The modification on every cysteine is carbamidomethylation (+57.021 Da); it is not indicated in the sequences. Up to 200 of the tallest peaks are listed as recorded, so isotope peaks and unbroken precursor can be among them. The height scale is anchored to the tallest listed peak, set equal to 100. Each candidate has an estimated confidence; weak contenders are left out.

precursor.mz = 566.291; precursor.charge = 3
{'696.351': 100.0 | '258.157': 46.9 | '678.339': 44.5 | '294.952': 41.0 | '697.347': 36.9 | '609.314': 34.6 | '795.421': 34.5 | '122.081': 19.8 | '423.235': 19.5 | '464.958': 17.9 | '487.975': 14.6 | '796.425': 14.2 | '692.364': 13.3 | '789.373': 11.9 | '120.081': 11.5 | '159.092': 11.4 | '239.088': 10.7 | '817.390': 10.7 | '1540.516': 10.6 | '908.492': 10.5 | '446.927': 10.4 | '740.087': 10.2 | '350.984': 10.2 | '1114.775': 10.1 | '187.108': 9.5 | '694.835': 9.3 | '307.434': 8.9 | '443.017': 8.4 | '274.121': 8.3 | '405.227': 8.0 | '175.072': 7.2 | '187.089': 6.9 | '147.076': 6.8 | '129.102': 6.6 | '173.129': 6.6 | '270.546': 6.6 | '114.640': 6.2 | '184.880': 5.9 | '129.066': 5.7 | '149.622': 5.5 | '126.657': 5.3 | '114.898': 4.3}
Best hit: SSSTEPSLLVSWFTR (confidence 0.90)
Modifications: none
Calculated monoisotopic mass: 1695.8468 Da
Explained intensity: 56%
Cleavages seen: 6 of 14
Source protein: Connector enhancer of kinase suppressor of ras 3 (CNKSR3, Q6P9H4)
Protein positions: 535-549
Protein's organism: Homo sapiens
Residues whose order the peaks leave open: S3-L8, F13-R15
Interpreted peaks: 696.351 y5, 258.157 y2-H2O, 678.339 y5-H2O, 609.314 y4, 795.421 y6, 423.235 y3, 796.425 y6 isotope, 789.373 b8, 120.081 immonium F, 159.092 immonium W, 908.492 y7, 187.108 int. VS, 274.121 int. SW, 405.227 y3-H2O, 175.072 b2, 147.076 a2

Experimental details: The analysed material came from Homo sapiens. enzyme=trypsin. Note that fragmentation was by HCD.